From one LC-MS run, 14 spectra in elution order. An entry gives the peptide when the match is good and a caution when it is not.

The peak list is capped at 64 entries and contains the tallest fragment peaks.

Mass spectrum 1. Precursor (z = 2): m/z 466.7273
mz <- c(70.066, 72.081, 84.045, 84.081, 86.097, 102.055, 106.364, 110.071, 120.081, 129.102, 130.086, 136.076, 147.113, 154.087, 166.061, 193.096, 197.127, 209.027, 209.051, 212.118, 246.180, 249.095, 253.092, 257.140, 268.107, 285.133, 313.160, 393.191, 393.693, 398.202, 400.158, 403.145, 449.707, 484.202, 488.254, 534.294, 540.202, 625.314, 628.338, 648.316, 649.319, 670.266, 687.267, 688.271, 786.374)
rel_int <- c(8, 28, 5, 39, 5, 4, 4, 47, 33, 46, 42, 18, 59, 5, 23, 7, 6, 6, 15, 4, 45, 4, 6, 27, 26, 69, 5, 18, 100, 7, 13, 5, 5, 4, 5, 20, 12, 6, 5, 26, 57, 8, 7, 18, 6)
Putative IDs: {"FHDGTEVK": "99%"}
Fragment annotation:
ion	m/z
immonium V	72.081
immonium E-H2O	84.045
immonium K-NH3	84.081
immonium E	102.055
immonium H	110.071
immonium F	120.081
y_1-H2O	129.102
y_1-NH3	130.086
y_1	147.113
y_2	246.180
int. HD	253.092
a_2	257.140
b_2	285.133
y_7++	393.191
b_3	400.158
int. DGTE	403.145
y_6	648.316
b_6	687.267

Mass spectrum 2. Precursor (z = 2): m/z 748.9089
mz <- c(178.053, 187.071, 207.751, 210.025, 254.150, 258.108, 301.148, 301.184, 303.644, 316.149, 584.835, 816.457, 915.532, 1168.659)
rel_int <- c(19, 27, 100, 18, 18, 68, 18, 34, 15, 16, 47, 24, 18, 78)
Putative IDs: {"GEAAPGVVTGTAGKPGK": "90%"}
Fragment annotation:
ion	m/z
b_2	187.071
int. PGV	254.150
b_3	258.108
y_3	301.184
y_13++	584.835
y_9	816.457
y_10	915.532
y_13	1168.659

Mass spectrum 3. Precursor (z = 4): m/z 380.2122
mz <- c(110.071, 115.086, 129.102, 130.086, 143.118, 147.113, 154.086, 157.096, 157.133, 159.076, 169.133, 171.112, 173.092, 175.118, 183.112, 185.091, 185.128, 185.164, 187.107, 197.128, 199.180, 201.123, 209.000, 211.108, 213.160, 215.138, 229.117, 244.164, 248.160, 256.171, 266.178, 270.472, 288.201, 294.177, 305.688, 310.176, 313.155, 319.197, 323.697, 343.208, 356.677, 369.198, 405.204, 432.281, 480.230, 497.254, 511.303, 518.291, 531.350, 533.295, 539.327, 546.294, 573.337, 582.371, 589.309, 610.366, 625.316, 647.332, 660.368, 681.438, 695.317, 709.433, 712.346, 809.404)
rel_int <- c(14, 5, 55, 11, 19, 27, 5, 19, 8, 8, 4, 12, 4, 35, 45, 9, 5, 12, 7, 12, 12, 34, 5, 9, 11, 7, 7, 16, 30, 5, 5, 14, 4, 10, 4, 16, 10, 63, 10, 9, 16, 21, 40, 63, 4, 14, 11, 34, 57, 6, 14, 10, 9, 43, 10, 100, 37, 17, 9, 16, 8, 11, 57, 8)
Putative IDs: {"VSRPVAVPSGAQGHR": "99%"}
Fragment annotation:
ion	m/z
immonium H	110.071
y_1	175.118
b_2	187.107
y_8+++	270.472
b_6++	305.688
b_3	343.208
y_7++	356.677
y_3	369.198
y_8++	405.204
y_4-NH3	480.230
y_4	497.254
b_5	539.327
a_6	582.371
b_6	610.366
y_6	625.316
a_7	681.438
y_7-NH3	695.317
b_7	709.433
y_7	712.346
y_8	809.404

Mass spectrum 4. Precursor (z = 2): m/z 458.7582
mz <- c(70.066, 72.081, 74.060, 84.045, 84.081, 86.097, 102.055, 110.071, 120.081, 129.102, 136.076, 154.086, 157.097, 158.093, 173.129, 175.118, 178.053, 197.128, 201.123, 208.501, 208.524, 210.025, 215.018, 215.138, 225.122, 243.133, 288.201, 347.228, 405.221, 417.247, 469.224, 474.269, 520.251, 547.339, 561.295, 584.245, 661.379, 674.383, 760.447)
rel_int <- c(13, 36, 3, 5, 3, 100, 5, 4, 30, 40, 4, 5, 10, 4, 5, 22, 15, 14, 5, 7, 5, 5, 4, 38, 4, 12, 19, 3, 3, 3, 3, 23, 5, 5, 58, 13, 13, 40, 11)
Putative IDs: {"ELLSGEIR": "99%"}
Fragment annotation:
ion	m/z
immonium E-H2O	84.045
immonium L/I	86.097
a_1	102.055
y_1-NH3	158.093
int. LS-CO	173.129
y_1	175.118
int. LS	201.123
a_2	215.138
b_2-H2O	225.122
b_2	243.133
y_2	288.201
y_3	417.247
y_4	474.269
y_5	561.295
y_6	674.383

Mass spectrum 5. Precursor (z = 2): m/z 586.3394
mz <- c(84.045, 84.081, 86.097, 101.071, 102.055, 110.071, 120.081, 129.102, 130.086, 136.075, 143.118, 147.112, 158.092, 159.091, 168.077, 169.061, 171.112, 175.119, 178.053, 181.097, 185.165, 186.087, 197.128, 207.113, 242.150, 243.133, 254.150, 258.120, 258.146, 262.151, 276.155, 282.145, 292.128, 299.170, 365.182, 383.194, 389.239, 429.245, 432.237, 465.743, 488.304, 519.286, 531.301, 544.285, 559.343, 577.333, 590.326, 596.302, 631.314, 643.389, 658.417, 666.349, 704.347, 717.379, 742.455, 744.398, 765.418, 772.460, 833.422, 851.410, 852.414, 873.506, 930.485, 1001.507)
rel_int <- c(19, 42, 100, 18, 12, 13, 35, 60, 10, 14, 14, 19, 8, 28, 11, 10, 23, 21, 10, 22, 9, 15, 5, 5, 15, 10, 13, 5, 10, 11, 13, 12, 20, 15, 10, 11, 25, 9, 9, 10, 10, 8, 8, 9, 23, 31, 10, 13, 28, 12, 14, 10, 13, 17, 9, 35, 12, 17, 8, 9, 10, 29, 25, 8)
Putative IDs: {"QGITNVAVLEK": "99%"}
Fragment annotation:
ion	m/z
immonium E-H2O	84.045
immonium K-NH3	84.081
immonium L/I	86.097
a_1	101.071
immonium E	102.055
y_1-H2O	129.102
y_1-NH3	130.086
int. GI-CO	143.118
y_1	147.112
a_2	158.092
b_2-H2O	168.077
b_2-NH3	169.061
int. GI	171.112
b_2	186.087
int. LE	243.133
y_2-H2O	258.146
y_2	276.155
b_3-NH3	282.145
b_3	299.170
b_4-NH3	383.194
y_3	389.239
y_4	488.304
y_5	559.343
parent-H2O++	577.333
b_6-NH3	596.302
y_6	658.417
b_7-H2O	666.349
b_8-H2O	765.418
y_7	772.460
y_8	873.506

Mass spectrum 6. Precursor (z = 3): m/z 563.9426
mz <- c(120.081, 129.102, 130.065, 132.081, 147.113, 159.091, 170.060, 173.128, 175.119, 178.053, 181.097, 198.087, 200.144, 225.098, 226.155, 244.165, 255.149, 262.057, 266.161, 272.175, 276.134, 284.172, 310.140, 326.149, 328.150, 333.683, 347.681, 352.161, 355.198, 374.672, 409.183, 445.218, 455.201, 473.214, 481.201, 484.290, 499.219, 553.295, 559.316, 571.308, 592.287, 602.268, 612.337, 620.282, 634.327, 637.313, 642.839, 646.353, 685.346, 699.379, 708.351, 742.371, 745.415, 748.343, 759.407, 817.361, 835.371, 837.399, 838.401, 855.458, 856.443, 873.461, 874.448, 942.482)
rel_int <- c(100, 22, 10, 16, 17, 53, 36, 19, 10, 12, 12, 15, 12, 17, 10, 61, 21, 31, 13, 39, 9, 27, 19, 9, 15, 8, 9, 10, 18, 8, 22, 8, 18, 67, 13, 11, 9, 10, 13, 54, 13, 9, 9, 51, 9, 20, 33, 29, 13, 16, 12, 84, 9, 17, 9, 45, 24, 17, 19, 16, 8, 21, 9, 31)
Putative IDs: {"HSTFFQSIGNPTEPK": "90%"}
Fragment annotation:
ion	m/z
immonium F	120.081
y_1-H2O	129.102
y_1	147.113
b_2	225.098
y_2-H2O	226.155
y_2	244.165
int. FQ	276.134
int. PTE-H2O	310.140
b_3	326.149
int. PTE	328.150
y_3-H2O	355.198
b_6++	374.672
b_7-H2O++	409.183
a_4	445.218
b_4-H2O	455.201
b_4	473.214
y_5-H2O	553.295
y_5	571.308
a_5	592.287
b_5-H2O	602.268
b_5	620.282
y_6	685.346
y_7	742.371
b_6	748.343
b_7-H2O	817.361
b_7	835.371
y_8	855.458
y_9	942.482

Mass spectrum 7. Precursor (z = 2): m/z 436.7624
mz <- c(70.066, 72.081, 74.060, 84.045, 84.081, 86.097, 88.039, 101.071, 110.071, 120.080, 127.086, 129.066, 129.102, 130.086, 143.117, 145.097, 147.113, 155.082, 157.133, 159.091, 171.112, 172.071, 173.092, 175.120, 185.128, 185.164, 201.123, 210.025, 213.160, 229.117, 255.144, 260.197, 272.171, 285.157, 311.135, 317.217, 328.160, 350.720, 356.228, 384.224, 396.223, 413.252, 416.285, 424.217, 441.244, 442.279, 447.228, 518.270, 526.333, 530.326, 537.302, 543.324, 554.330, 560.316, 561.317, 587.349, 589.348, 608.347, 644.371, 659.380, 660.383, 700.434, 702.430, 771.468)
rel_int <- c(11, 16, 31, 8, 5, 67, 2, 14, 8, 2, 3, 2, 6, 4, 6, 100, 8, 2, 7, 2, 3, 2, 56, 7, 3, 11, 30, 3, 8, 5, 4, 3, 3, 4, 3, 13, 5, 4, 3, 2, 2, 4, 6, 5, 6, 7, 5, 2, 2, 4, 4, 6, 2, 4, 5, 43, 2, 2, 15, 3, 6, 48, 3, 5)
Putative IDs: {"TALGNVGIK": "99%"}
Fragment annotation:
ion	m/z
immonium V	72.081
a_1	74.060
immonium K-NH3	84.081
immonium L/I	86.097
y_1-H2O	129.102
y_1-NH3	130.086
int. LG-CO	143.117
a_2	145.097
y_1	147.113
b_2-H2O	155.082
int. AL-CO	157.133
int. LG	171.112
int. GN	172.071
b_2	173.092
int. AL	185.128
y_2	260.197
int. LGN	285.157
y_3	317.217
int. GNVG	328.160
y_7++	350.720
int. LGNV	384.224
y_4	416.285
y_5	530.326
y_6	587.349
y_7	700.434
y_8	771.468

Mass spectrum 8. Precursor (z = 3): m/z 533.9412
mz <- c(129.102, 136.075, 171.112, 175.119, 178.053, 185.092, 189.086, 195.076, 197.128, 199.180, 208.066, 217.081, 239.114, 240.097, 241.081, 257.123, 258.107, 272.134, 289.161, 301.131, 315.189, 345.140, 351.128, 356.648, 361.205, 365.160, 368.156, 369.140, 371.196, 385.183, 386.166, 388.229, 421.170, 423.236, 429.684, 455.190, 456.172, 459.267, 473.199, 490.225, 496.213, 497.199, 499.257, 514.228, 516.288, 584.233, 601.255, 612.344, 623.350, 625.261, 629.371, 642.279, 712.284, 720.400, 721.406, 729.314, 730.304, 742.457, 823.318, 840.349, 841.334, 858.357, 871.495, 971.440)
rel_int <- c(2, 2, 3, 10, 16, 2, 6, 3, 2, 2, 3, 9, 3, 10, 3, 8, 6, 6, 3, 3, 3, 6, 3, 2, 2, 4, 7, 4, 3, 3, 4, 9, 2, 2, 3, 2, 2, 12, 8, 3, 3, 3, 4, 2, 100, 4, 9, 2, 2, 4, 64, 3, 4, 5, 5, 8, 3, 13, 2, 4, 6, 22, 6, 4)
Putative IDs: {"SEQQQQEILGAVNR": "99%"}
Fragment annotation:
ion	m/z
int. LG	171.112
y_1	175.119
a_2	189.086
b_2	217.081
int. EQ-H2O	240.097
int. QQ	257.123
int. EQ	258.107
y_2-NH3	272.134
y_2	289.161
y_6++	315.189
b_3	345.140
int. EQQ-H2O	368.156
int. QQQ	385.183
int. EQQ	386.166
y_3	388.229
b_4-H2O	455.190
b_4-NH3	456.172
y_4	459.267
b_4	473.199
y_5-NH3	499.257
int. EQQQ	514.228
y_5	516.288
b_5-NH3	584.233
b_5	601.255
y_6-NH3	612.344
y_6	629.371
b_6-NH3	712.284
b_6	729.314
y_7	742.457
b_7-H2O	840.349
b_7-NH3	841.334
b_7	858.357
y_8	871.495
b_8	971.440

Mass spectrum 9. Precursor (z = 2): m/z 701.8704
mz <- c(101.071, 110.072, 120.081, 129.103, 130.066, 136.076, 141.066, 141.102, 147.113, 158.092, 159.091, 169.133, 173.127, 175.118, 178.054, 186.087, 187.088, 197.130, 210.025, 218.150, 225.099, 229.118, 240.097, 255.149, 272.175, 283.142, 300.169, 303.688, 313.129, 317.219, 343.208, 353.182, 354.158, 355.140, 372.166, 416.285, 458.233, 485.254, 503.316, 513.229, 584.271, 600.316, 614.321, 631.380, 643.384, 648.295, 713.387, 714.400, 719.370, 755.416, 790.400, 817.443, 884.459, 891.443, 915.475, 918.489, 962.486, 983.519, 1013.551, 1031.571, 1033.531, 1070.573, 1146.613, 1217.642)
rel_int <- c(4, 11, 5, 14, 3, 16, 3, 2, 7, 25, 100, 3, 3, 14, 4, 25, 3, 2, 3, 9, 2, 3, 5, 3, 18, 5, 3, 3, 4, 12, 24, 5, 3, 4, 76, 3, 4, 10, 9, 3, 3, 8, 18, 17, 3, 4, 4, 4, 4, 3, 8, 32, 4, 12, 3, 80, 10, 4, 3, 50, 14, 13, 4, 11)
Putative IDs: {"NAWLTDAGASVVAK": "99%"}
Fragment annotation:
ion	m/z
y_1-H2O	129.103
y_1	147.113
a_2	158.092
immonium W	159.091
b_2	186.087
y_2	218.150
int. WL-CO	272.175
int. WL	300.169
y_3	317.219
b_3-H2O	354.158
b_3-NH3	355.140
b_3	372.166
y_4	416.285
b_4	485.254
y_5	503.316
y_12-H2O++	600.316
y_7	631.380
y_9	817.443
y_10	918.489
y_11-H2O	1013.551
y_11	1031.571
y_12	1217.642
Another precursor seems to contribute: EQIAATASISAADR (2+), giving y_1 175.118, y_7 719.370, y_8 790.400, y_10 962.486, y_11 1033.531, y_12 1146.613

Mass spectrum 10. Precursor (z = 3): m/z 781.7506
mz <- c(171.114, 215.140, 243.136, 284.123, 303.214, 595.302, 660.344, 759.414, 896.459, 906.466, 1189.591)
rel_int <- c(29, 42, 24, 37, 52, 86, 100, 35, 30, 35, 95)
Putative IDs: {"TPLLQLTSATGAPADFVANGDKR": "60%", "something unlisted": "40%"}
Fragment annotation:
ion	m/z
a_2	171.114
int. LT	215.140
int. PAD	284.123
y_2	303.214
y_11++	595.302
y_6	660.344
y_7	759.414
y_8	906.466
y_11	1189.591

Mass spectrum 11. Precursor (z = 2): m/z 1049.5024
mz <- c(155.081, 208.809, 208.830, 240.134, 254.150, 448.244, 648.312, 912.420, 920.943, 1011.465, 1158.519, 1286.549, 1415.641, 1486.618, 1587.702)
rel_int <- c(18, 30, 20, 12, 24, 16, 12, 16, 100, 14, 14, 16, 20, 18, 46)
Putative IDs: {"ASVPGVTAEQFAEYAETAEK": "90%"}
Fragment annotation:
ion	m/z
int. PG	155.081
b_3-H2O	240.134
int. VPG	254.150
y_4	448.244
y_6	648.312
y_17-NH3++	912.420
y_17++	920.943
y_9	1011.465
y_10	1158.519
y_12	1415.641
y_14	1587.702

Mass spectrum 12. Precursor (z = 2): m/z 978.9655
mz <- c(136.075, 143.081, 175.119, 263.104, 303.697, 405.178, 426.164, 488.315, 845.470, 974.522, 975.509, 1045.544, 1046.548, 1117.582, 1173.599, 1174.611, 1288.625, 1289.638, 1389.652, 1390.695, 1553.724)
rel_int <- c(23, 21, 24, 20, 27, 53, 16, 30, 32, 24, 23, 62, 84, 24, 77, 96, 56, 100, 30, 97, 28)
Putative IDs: {"AAFDYTDGAAELEDSLLR": "99%"}
Fragment annotation:
ion	m/z
immonium Y	136.075
b_2	143.081
y_1	175.119
int. FD	263.104
b_4	405.178
int. FDY	426.164
y_4	488.315
y_7	845.470
y_8	974.522
y_9	1045.544
y_11	1173.599
y_11 M+1	1174.611
y_12	1288.625

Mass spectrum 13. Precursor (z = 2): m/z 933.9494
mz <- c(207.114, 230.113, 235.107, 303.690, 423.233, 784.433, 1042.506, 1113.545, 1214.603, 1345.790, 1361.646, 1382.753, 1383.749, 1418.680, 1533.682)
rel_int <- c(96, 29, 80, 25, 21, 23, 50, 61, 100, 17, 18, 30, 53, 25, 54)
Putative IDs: {"SFVDGFTAEEVYVFTR": "90%"}
Fragment annotation:
ion	m/z
a_2	207.114
b_2	235.107
y_3	423.233
y_6	784.433
y_8	1042.506
y_9	1113.545
y_10	1214.603
y_12	1418.680

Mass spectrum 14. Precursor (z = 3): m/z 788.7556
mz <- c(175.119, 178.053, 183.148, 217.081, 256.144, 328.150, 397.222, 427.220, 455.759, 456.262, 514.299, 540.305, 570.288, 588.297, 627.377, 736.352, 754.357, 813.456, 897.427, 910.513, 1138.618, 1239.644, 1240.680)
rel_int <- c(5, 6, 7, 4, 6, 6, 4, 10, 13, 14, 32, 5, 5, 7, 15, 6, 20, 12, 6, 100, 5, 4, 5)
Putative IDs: {"LASSSAAPETPITDLPWLPLER": "90%"}
Fragment annotation:
ion	m/z
y_1	175.119
int. TD	217.081
int. PET	328.150
int. LPW	397.222
int. PITD	427.220
y_7++	455.759
y_7++ M+1	456.262
y_4	514.299
int. PITDL	540.305
b_7-H2O	570.288
b_7	588.297
y_5	627.377
y_6	813.456
b_10-H2O	897.427
y_7	910.513
y_9	1138.618

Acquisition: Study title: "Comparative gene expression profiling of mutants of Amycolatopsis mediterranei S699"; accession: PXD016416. Source organism: Amycolatopsis mediterranei S699. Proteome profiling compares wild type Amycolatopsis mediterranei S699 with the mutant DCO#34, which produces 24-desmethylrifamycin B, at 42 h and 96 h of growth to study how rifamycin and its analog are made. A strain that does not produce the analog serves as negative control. The proteins had been digested by trypsin. Acquired on Q Exactive.